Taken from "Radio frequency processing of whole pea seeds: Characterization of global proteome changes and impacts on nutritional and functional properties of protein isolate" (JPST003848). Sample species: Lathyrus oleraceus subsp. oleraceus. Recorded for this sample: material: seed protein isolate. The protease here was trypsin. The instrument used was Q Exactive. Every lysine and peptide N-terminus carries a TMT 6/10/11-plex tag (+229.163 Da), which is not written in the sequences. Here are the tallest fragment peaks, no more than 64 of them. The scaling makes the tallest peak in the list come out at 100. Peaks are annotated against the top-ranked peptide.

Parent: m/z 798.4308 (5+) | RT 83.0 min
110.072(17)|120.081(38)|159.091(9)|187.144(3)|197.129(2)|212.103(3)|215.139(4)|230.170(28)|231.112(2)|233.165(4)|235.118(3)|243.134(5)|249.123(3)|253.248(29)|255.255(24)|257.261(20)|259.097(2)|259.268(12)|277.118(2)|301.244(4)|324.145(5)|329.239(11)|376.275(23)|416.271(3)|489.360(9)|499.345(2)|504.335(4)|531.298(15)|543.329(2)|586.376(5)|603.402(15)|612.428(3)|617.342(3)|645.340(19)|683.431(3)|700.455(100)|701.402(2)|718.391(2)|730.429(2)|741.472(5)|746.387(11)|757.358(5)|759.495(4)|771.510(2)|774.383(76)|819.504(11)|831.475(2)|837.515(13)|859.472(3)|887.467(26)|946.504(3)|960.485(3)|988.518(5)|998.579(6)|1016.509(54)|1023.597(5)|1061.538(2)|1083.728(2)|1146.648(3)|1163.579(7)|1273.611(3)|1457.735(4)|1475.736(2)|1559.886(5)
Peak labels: 110.072: imm(H), 120.081: imm(F), 159.091: imm(W), 187.144: int(LT-CO), 197.129: int(LT-H2O), 212.103: int(PN), 215.139: int(LT), 230.170: intact tag, 235.118: int(HP), 243.134: int(EL), 249.123: int(EF-CO), 277.118: int(EF), 301.244: a1, 324.145: int(WH), 329.239: b1, 376.275: y1, 416.271: b2, 489.360: y2, 531.298: b3, 586.376: y3-NH3, 603.402: y3, 617.342: a4, 645.340: b4, 683.431: y4-NH3, 700.455: y4, 701.402: int(DKID), 746.387: a5, 757.358: b5-NH3, 774.383: b5, 837.515: y5, 859.472: a6, 887.467: b6, 988.518: b14-H2O++, 1016.509: b7, 1023.597: y6, 1163.579: b8
Peptide candidates:
1) VSDNELEFLTGSDKIDDETALTLWHPNLK - 99%
Elemental formula: C170[13C]12H286N39[15N]3O57 | Calculated monoisotopic mass: 3987.1086 Da | Mass error: +2.3 ppm | Matched intensity: 77% | Cleavages seen: 14 of 28 | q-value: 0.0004 | Protein match: fructokinase (KIW84_057973, A0A9D4X4P7) | Organism: Pisum sativum | Neutral mass: 3987.118 Da | Residues the ladder does not order: L9-L23